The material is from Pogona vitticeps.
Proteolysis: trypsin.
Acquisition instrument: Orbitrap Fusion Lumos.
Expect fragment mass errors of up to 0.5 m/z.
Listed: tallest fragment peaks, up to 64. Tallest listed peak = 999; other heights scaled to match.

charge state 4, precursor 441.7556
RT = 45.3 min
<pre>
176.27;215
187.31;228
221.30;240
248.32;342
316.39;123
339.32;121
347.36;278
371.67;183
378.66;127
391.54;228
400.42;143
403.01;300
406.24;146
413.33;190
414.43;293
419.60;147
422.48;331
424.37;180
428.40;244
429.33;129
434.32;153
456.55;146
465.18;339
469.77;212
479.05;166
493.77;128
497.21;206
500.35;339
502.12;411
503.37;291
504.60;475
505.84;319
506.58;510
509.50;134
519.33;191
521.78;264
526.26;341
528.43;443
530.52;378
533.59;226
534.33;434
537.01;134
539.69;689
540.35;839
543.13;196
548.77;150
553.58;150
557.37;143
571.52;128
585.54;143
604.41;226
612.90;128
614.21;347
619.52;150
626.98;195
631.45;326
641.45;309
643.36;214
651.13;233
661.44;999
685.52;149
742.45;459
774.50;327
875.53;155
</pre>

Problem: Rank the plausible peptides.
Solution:
#1 FTLREGGKTIGTGVVTK (0.99)

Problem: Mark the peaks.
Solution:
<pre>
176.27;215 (?)
187.31;228 (?)
221.30;240 (?)
248.32;342 (y2)
316.39;123 (?)
339.32;121 (?)
347.36;278 (y3)
371.67;183 (?)
378.66;127 (?)
391.54;228 (?)
400.42;143 (?)
403.01;300 (?)
406.24;146 (?)
413.33;190 (?)
414.43;293 (?)
419.60;147 (?)
422.48;331 (?)
424.37;180 (?)
428.40;244 (?)
429.33;129 (?)
434.32;153 (?)
456.55;146 (?)
465.18;339 (?)
469.77;212 (?)
479.05;166 (?)
493.77;128 (?)
497.21;206 (?)
500.35;339 (?)
502.12;411 (?)
503.37;291 (y5)
504.60;475 (?)
505.84;319 (?)
506.58;510 (?)
509.50;134 (?)
519.33;191 (?)
521.78;264 (?)
526.26;341 (?)
528.43;443 (?)
530.52;378 (?)
533.59;226 (?)
534.33;434 (?)
537.01;134 (?)
539.69;689 (?)
540.35;839 (?)
543.13;196 (?)
548.77;150 (?)
553.58;150 (?)
557.37;143 (?)
571.52;128 (?)
585.54;143 (?)
604.41;226 (y6)
612.90;128 (?)
614.21;347 (?)
619.52;150 (?)
626.98;195 (?)
631.45;326 (b12^2+)
641.45;309 (?)
643.36;214 (?)
651.13;233 (?)
661.44;999 (y7)
685.52;149 (?)
742.45;459 (?)
774.50;327 (y8)
875.53;155 (y9)
</pre>

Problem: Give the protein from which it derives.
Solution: Elongation factor Tu (TUFM, A0ABM5GSM8), residues 430 to 446.

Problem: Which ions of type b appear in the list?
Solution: b12.

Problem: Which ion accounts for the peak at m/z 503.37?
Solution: mz=503.37; ion=y5; description=the last 5 residues (GVVTK), charge 1+

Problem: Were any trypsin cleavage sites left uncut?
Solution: The missed-cleavage count is 2, with no cut after R4 and K8.